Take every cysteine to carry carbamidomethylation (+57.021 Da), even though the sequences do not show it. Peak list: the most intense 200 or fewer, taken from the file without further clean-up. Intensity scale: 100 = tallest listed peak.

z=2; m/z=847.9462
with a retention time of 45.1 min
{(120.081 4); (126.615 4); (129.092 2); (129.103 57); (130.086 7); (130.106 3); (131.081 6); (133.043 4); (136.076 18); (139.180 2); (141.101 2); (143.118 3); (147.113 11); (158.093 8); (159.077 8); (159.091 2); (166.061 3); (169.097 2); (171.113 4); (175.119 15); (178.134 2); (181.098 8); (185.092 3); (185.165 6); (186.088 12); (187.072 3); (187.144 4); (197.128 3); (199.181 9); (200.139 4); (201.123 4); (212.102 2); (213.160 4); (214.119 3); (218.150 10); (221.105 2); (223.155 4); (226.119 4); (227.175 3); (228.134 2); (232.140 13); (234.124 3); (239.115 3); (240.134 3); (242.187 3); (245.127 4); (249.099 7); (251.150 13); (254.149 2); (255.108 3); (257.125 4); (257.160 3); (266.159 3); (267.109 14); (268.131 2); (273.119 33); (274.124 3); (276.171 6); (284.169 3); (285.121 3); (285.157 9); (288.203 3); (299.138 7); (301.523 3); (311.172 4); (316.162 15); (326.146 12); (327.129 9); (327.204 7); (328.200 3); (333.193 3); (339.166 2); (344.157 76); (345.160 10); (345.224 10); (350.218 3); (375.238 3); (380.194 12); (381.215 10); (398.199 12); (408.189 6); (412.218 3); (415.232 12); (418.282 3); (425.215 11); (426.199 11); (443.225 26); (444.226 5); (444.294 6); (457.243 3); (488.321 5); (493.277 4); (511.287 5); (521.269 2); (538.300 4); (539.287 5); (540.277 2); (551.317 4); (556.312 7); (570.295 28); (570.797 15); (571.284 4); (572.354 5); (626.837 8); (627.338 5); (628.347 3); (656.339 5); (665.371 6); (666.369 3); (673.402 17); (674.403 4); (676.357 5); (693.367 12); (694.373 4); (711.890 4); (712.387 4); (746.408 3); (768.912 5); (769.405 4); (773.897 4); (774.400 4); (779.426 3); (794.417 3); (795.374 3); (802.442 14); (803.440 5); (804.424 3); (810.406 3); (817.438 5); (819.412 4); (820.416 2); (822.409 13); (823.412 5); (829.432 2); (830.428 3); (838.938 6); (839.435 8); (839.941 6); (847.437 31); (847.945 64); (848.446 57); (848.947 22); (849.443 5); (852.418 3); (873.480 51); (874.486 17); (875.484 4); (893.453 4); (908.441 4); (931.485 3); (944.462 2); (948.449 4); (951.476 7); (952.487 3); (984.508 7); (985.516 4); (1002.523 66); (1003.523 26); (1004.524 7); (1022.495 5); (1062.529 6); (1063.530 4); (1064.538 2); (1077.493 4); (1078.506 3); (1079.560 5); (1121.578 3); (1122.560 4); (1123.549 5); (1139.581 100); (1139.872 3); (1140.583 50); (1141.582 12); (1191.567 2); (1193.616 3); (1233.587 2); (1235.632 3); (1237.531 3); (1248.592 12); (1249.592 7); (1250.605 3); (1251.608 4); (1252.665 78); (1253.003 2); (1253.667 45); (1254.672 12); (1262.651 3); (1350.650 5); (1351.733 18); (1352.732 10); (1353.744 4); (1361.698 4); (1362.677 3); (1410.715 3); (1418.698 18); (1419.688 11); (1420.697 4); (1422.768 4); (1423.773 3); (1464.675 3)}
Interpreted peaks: [(1139.58, "y10"), (1252.67, "y11"), (344.16, "b4"), (1002.52, "y9"), (847.95, "p++"), (848.45, "p++ isotope"), (873.48, "y8"), (1140.58, "y10 isotope"), (1253.67, "y11 isotope"), (273.12, "b3"), (570.30, "y10++"), (443.23, "b5"), (1003.52, "y9 isotope"), (848.95, "p++ 2nd isotope"), (1351.73, "y12"), (874.49, "y8 isotope"), (673.40, "y6"), (175.12, "y1"), (570.80, "y10++ isotope"), (316.16, "a4"), (802.44, "y7"), (267.11, "int HE"), (232.14, "y2"), (822.41, "b8"), (251.15, "int LH"), (186.09, "int AN"), (326.15, "b4-H2O"), (380.19, "int LHE"), (693.37, "b7"), (1141.58, "y10 2nd isotope"), (415.23, "a5"), (1254.67, "y11 2nd isotope"), (426.20, "b5-NH3"), (425.22, "b5-H2O"), (345.16, "b4 isotope"), (1352.73, "y12 isotope"), (345.22, "y3"), (285.16, "int NAV"), (327.13, "b4-NH3"), (839.44, "p-NH3++"), (158.09, "y1-NH3"), (159.08, "b2"), (626.84, "y11++"), (556.31, "b6"), (984.51, "y9-H2O"), (1004.52, "y9 2nd isotope"), (249.10, "int HE-H2O"), (838.94, "p-H2O++"), (839.94, "p-NH3++ isotope"), (444.29, "y4"), (665.37, "a7"), (185.17, "int VL-CO"), (131.08, "a2"), (823.41, "b8 isotope"), (627.34, "y11++ isotope"), (444.23, "b5 isotope"), (539.29, "b6-NH3"), (849.44, "p++ 3rd isotope"), (1350.65, "b13"), (803.44, "y7 isotope"), (572.35, "y5"), (1123.55, "b11"), (768.91, "y14++"), (1022.50, "b10"), (245.13, "a3"), (1353.74, "y12 2nd isotope"), (223.16, "int LH-CO"), (213.16, "int VL"), (171.11, "int AV"), (711.89, "y13++"), (1422.77, "y13"), (694.37, "b7 isotope"), (893.45, "b9"), (257.13, "int ANA"), (875.48, "y8 2nd isotope"), (538.30, "b6-H2O"), (674.40, "y6 isotope"), (1251.61, "b12"), (1122.56, "y10-NH3"), (985.52, "y9-H2O isotope"), (200.14, "int QV-CO"), (712.39, "y13++ isotope"), (328.20, "y3-NH3"), (804.42, "y15++"), (794.42, "a8"), (666.37, "a7 isotope"), (239.12, "int HE-CO"), (255.11, "b3-H2O"), (1235.63, "y11-NH3"), (143.12, "int AV-CO"), (1423.77, "y13 isotope"), (350.22, "int VLH"), (274.12, "b3 isotope"), (1121.58, "y10-H2O"), (228.13, "int QV"), (1233.59, "b12-H2O")]
Interpretation: SANAVLHEAETQVLGR, probability 99%
Modifications: none
Precursor mass error: +1.8 ppm
Share of listed intensity explained: 71%
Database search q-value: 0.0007
Specificity: one end was not made by the enzyme
Order not shown by the fragments: none

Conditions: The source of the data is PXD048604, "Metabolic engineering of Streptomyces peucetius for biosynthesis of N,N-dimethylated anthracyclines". The sample was prepared from Streptomyces peucetius subsp. caesius. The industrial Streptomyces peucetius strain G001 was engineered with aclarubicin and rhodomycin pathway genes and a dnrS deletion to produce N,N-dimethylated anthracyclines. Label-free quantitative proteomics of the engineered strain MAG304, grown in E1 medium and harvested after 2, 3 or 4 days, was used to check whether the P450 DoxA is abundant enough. Digestion: trypsin. Acquisition: HCD on Q Exactive HF.